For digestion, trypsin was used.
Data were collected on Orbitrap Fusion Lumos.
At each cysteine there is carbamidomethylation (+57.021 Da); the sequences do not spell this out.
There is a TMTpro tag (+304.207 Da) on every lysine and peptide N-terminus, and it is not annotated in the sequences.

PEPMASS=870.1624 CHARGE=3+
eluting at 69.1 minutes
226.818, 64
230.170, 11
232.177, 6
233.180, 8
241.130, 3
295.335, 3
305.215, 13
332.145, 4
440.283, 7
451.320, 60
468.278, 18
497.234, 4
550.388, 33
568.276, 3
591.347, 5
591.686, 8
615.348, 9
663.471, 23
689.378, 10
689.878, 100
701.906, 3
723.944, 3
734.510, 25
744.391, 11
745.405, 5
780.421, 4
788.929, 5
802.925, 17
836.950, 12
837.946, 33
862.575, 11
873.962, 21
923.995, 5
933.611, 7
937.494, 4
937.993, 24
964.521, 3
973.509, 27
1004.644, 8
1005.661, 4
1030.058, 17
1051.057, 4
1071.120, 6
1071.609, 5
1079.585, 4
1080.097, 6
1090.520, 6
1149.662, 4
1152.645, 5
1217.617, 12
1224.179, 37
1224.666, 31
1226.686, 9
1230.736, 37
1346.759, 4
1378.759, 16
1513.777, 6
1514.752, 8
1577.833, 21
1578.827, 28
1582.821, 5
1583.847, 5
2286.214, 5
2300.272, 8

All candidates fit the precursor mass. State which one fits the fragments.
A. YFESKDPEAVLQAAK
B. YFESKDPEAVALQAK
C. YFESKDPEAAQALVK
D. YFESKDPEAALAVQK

The answer is YFESKDPEAAQALVK, option C.

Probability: 0.99
Annotated peaks: 451.320: y1, 550.388: y2, 663.471: y3, 734.510: y4, 862.575: y5, 933.611: y6, 1004.644: y7, 1230.736: y9, 1071.120: y14²⁺, 468.278: b1, 615.348: b2, 744.391: b3, 1378.759: b6, 689.878: b6²⁺, 802.925: b8²⁺, 873.962: b10²⁺, 937.993: b11²⁺, 973.509: b12²⁺, 1030.058: b13²⁺, 1079.585: b14²⁺, 440.283: a1, 497.234: int PEAAQ, 568.276: int PEAAQA, 305.215: cleaved tag